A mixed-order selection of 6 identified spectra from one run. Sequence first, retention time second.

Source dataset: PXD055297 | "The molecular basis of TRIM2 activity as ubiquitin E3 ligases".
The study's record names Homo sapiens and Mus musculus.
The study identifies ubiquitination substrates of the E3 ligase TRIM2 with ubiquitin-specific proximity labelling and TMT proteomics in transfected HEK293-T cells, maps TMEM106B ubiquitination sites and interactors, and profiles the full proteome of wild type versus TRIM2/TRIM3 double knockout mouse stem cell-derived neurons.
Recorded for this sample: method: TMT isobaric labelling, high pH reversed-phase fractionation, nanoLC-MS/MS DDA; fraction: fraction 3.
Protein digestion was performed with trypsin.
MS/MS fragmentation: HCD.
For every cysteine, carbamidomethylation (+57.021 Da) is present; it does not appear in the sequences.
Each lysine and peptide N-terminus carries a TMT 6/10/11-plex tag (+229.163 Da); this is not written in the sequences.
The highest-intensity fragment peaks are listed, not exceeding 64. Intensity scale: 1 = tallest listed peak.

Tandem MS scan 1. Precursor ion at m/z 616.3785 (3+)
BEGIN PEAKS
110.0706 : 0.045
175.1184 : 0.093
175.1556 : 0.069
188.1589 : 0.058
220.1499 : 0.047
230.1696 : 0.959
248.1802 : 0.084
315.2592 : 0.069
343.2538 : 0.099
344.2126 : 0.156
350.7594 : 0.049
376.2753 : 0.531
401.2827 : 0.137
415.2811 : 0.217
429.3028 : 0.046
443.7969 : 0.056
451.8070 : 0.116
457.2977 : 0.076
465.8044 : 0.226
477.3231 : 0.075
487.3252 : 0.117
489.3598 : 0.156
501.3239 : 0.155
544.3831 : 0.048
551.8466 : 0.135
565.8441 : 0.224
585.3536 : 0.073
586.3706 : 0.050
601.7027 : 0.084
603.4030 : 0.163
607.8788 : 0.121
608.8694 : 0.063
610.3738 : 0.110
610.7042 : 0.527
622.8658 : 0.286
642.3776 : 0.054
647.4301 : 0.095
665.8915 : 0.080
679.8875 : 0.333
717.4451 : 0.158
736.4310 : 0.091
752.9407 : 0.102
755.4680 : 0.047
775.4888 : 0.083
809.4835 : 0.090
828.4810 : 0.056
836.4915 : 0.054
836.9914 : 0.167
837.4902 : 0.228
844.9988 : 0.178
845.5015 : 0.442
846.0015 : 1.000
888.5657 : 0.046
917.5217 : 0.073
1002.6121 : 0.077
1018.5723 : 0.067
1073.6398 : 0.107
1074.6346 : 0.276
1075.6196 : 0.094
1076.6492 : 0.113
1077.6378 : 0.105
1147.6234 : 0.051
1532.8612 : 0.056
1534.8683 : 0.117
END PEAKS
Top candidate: LKETAENNLK (very high, 99%)
Peak annotations: 376.28 is y1 +K | 489.36 is y2 +L | 603.40 is y3 +N | 717.45 is y4 +N | 917.52 is y6 +AE | 1018.57 is y7 +T | 1147.62 is y8 +E | 752.94 is y9(2+) +K | 343.25 is b1 +L | 350.76 is b2(2+) +K | 415.28 is b3(2+) +E | 465.80 is b4(2+) +T | 501.32 is b5(2+) +A | 565.84 is b6(2+) +E | 622.87 is b7(2+) +N | 679.89 is b8(2+) +N | 736.43 is b9(2+) +L | 586.37 is y3-NH3 | 828.48 is y5-H2O | 315.26 is a1 | 610.37 is precursor-H2O(3+) | 610.70 is precursor-NH3(3+) | 230.17 is cleaved tag
tR = 43.6 min

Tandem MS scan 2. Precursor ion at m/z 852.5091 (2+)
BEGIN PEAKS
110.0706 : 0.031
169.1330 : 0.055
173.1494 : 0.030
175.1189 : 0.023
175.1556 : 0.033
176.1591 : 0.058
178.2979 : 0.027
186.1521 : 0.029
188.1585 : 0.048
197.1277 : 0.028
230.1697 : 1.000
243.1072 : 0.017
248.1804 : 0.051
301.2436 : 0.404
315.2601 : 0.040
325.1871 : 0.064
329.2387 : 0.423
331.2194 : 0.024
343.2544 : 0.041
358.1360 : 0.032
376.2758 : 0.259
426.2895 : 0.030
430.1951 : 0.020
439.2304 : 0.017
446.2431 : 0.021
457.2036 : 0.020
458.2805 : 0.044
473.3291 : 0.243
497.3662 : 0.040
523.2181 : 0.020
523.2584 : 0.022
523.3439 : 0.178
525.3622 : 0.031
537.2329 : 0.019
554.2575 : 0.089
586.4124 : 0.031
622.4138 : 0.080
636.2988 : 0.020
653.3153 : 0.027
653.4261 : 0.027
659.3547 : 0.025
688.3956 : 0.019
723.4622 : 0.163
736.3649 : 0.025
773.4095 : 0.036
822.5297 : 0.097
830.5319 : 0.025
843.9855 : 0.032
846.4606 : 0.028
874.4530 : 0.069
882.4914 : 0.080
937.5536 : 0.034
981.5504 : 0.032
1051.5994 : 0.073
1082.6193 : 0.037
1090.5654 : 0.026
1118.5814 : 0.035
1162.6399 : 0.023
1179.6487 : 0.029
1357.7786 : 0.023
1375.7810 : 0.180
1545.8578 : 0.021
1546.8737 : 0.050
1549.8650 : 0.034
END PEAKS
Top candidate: VPVQNDVTVFK (very high, 99%)
Peak annotations: 376.28 is y1 +K | 523.34 is y2 +F | 622.41 is y3 +V | 723.46 is y4 +T | 822.53 is y5 +V | 937.55 is y6 +D | 1051.60 is y7 +N | 1179.65 is y8 +Q | 1375.78 is y10 +PV | 688.40 is y10(2+) | 329.24 is b1 +V | 426.29 is b2 +P | 525.36 is b3 +V | 653.43 is b4 +Q | 882.49 is b6 +ND | 981.55 is b7 +V | 1082.62 is b8 +T | 1162.64 is y8-NH3 | 1357.78 is y10-H2O | 301.24 is a1 | 497.37 is a3 | 843.99 is precursor-NH3(2+) | 169.13 is PV-CO internal | 197.13 is PV internal | 243.11 is QN internal | 325.19 is PVQ internal | 358.14 is QND internal | 430.20 is NDVT internal | 439.23 is PVQN internal | 457.20 is VQND internal | 554.26 is PVQND internal | 230.17 is cleaved tag
Likely co-fragmented peptide: IDNSNTPFLPK, 2+, precursor 852.49. Ions: 458.28 is b2 | 473.33 is y2 | 586.41 is y3 | 659.35 is b4 | 830.53 is y5 | 874.45 is b6
tR = 65.3 min

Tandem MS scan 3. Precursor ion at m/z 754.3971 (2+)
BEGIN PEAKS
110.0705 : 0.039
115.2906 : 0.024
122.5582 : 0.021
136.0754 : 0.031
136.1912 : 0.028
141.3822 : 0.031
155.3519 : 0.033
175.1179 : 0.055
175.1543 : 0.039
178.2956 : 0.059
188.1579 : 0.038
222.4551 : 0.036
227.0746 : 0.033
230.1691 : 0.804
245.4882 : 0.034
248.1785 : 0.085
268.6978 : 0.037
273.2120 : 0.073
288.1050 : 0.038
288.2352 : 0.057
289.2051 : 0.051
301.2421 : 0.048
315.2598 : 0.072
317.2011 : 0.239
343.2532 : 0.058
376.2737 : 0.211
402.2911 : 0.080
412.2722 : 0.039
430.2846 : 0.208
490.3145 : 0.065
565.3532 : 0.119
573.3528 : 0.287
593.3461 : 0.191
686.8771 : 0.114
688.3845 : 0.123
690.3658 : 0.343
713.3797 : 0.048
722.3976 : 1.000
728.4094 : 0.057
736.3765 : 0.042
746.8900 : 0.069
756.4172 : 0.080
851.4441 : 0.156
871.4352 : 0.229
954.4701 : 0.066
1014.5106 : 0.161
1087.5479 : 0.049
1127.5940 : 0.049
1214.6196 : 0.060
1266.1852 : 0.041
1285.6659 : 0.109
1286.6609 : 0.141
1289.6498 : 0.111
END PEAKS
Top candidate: SLYYDM[Oxidation]NK (very high, 99%)
Peak annotations: 376.27 is y1 +K | 490.31 is y2 +N | 317.20 is b1 +S | 430.28 is b2 +L | 593.35 is b3 +Y | 871.44 is b5 +YD | 573.35 is y3-CH4SO | 851.44 is y5-CH4SO | 1014.51 is y6-CH4SO | 1127.59 is y7-CH4SO | 412.27 is b2-H2O | 954.47 is b6-CH4SO | 289.21 is a1 | 402.29 is a2 | 565.35 is a3 | 722.40 is precursor-CH4SO(2+) | 136.08 is Y immonium | 230.17 is cleaved tag
tR = 42.2 min

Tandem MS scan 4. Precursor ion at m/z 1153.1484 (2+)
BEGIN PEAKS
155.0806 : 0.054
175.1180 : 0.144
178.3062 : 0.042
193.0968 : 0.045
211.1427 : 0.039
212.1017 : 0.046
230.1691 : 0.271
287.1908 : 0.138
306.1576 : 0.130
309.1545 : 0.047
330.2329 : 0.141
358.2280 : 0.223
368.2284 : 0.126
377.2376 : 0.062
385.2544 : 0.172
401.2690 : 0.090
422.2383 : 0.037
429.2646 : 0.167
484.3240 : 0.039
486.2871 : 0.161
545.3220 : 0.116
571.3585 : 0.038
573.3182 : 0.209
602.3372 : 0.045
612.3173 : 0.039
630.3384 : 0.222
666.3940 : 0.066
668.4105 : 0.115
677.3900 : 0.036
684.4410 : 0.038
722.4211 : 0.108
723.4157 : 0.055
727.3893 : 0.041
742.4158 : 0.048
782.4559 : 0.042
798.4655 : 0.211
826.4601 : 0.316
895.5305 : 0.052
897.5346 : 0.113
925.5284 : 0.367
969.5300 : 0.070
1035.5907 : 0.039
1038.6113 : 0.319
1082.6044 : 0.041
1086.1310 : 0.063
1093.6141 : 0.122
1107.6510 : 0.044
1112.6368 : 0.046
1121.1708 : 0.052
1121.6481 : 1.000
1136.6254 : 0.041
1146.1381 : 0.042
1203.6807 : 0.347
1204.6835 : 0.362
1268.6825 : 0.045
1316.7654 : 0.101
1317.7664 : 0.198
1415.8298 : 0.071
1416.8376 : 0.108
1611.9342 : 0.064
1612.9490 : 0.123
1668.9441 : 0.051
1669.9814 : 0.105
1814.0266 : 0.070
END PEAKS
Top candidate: GAAGSGPVVLPAGM[Oxidation]INPSVPIR (very high, 99%)
Peak annotations: 175.12 is y1 +R | 385.25 is y3 +PI | 484.32 is y4 +V | 571.36 is y5 +S | 668.41 is y6 +P | 782.46 is y7 +N | 895.53 is y8 +I | 287.19 is b1 +G | 358.23 is b2 +A | 429.26 is b3 +A | 486.29 is b4 +G | 573.32 is b5 +S | 630.34 is b6 +G | 727.39 is b7 +P | 826.46 is b8 +V | 925.53 is b9 +V | 1038.61 is b10 +L | 368.23 is y3-NH3 | 1035.59 is y10-CH4SO | 1203.68 is y12-CH4SO | 1316.77 is y13-CH4SO | 1415.83 is y14-CH4SO | 330.23 is a2 | 401.27 is a3 | 545.32 is a5 | 798.47 is a8 | 897.53 is a9 | 230.17 is cleaved tag | 1204.68 is y12-CH4SO 13C | 1416.84 is y14-CH4SO 13C
tR = 69.9 min

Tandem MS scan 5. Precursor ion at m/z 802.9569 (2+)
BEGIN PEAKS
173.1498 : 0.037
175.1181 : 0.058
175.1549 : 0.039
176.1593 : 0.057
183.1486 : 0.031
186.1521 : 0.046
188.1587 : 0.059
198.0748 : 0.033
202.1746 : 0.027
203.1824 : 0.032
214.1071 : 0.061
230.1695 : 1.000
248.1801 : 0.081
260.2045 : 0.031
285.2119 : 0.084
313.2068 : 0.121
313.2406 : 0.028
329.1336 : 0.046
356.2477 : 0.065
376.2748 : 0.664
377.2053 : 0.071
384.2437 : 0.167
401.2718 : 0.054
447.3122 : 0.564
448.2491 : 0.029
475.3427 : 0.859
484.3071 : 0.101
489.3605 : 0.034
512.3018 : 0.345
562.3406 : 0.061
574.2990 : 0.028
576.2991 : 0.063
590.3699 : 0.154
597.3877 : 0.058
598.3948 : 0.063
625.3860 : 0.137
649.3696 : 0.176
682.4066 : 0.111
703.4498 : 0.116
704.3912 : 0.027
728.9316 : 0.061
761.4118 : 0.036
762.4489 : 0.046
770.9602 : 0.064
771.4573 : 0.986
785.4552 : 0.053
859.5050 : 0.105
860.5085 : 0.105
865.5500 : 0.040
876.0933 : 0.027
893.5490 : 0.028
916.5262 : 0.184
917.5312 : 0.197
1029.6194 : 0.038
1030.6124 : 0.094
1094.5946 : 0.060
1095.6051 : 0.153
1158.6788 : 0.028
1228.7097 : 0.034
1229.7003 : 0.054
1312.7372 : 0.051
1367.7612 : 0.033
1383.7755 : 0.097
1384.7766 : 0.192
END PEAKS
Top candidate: M[Oxidation]AQLGPISDAK (very high, 99%)
Peak annotations: 376.27 is y1 +K | 447.31 is y2 +A | 562.34 is y3 +D | 649.37 is y4 +S | 762.45 is y5 +I | 859.51 is y6 +P | 916.53 is y7 +G | 1029.62 is y8 +L | 1228.71 is y10 +AQ | 377.21 is b1 +M[Oxidation] | 576.30 is b3 +AQ | 384.24 is b2-CH4SO | 512.30 is b3-CH4SO | 625.39 is b4-CH4SO | 682.41 is b5-CH4SO | 770.96 is precursor-CH4SO(2+) | 230.17 is cleaved tag | 860.51 is y6 13C | 917.53 is y7 13C
tR = 48.0 min

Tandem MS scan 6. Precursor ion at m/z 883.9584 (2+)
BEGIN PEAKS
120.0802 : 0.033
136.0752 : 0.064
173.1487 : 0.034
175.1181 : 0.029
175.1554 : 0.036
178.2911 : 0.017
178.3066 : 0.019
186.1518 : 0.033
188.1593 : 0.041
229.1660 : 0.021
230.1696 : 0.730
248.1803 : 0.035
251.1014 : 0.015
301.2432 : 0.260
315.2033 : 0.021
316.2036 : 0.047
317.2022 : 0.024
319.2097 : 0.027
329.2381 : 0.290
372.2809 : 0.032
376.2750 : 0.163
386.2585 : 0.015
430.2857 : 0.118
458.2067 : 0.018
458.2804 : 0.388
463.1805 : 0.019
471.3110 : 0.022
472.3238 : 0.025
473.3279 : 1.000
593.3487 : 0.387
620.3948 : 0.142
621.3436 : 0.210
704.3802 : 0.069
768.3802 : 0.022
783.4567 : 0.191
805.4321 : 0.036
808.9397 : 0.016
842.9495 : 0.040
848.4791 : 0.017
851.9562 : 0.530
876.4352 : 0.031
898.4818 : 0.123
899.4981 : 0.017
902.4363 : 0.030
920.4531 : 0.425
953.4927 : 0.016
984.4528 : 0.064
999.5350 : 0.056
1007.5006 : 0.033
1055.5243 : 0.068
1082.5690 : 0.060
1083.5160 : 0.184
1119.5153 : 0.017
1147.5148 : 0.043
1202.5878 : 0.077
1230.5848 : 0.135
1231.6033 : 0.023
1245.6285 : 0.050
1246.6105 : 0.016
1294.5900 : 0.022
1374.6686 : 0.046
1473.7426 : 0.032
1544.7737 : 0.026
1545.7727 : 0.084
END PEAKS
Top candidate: VEYM[Oxidation]TDYFPK (very high, 99%)
Peak annotations: 376.28 is y1 +K | 473.33 is y2 +P | 620.39 is y3 +F | 783.46 is y4 +Y | 898.48 is y5 +D | 999.54 is y6 +T | 329.24 is b1 +V | 458.28 is b2 +E | 621.34 is b3 +Y | 768.38 is b4 +M[Oxidation] | 984.45 is b6 +TD | 1147.51 is b7 +Y | 1294.59 is b8 +F | 1082.57 is y7-CH4SO | 1245.63 is y8-CH4SO | 1374.67 is y9-CH4SO | 704.38 is b4-CH4SO | 805.43 is b5-CH4SO | 920.45 is b6-CH4SO | 1083.52 is b7-CH4SO | 1230.58 is b8-CH4SO | 301.24 is a1 | 430.29 is a2 | 593.35 is a3 | 1119.52 is a7 | 851.96 is precursor-CH4SO(2+) | 120.08 is F immonium | 136.08 is Y immonium | 230.17 is cleaved tag
tR = 62.8 min